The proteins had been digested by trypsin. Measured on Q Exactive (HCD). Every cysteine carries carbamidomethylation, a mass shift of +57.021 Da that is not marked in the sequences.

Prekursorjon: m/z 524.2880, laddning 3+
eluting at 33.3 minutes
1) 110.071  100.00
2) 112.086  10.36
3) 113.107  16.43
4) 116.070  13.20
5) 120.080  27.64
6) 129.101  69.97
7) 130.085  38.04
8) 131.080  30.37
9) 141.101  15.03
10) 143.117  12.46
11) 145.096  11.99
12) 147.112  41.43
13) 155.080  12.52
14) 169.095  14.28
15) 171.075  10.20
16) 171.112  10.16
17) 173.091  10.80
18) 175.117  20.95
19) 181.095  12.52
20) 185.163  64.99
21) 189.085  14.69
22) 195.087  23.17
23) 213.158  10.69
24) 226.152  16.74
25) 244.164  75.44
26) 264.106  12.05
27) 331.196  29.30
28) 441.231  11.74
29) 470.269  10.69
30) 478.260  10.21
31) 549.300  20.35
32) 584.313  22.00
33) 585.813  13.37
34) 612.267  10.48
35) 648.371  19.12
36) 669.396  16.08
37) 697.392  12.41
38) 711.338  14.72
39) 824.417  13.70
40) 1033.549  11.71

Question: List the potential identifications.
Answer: IVSTHGTQVVAFSPK
How sure: very high

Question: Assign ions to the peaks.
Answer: {"110.07": "immonium H", "120.08": "immonium F", "129.10": "y1-H2O+", "130.09": "y1-NH3+", "143.12": "internal VA-CO", "147.11": "y1+", "171.08": "internal ST-H2O", "171.11": "internal VA", "185.16": "a2+", "189.09": "internal ST", "195.09": "internal HG", "213.16": "b2+", "226.15": "y2-H2O+", "244.16": "y2+", "331.20": "y3+", "478.26": "y4+", "549.30": "y5+", "585.81": "y11++", "648.37": "y6+", "824.42": "b8+", "1033.55": "y10+"}

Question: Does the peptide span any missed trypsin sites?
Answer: It has none.

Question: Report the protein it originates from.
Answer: Secreted protein (SCO3966, Q93J40), residues 172 to 186.